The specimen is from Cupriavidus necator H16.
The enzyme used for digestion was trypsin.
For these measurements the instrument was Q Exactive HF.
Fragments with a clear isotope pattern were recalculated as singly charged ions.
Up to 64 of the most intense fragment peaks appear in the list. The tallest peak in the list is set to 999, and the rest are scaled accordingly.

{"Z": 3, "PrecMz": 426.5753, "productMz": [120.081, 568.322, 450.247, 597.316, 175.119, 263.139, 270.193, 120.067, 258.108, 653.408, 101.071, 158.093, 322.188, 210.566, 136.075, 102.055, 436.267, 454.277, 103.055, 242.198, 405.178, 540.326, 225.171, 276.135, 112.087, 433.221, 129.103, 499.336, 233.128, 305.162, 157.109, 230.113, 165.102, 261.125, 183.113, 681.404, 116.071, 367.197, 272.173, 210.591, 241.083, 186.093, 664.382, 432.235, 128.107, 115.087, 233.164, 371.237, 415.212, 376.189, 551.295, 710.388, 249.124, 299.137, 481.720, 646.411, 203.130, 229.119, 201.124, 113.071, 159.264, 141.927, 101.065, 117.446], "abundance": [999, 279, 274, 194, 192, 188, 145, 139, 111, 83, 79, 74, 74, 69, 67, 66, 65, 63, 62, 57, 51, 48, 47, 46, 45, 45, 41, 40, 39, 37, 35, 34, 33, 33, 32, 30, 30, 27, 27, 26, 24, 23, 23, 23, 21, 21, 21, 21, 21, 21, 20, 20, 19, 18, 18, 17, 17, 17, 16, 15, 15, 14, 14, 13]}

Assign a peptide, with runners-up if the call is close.
1. RLPSNLFQFR [near certain, 99%]

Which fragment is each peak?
[(101.071, "immonium Q"), (112.087, "immonium R-NH3"), (120.081, "immonium F"), (157.109, "y1-H2O+"), (158.093, "y1-NH3+"), (175.119, "y1+"), (242.198, "a2+"), (270.193, "b2+"), (276.135, "internal FQ"), (299.137, "internal PSN"), (305.162, "y2-NH3+"), (322.188, "y2+"), (432.235, "y3-H2O+"), (433.221, "y3-NH3+"), (436.267, "b4-H2O+"), (450.247, "y3+"), (454.277, "b4+"), (540.326, "a5+"), (551.295, "b5-NH3+"), (568.322, "b5+"), (597.316, "y4+"), (653.408, "a6+"), (664.382, "b6-NH3+"), (681.404, "b6+")]

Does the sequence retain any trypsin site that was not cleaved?
Uncut after R1; total 1.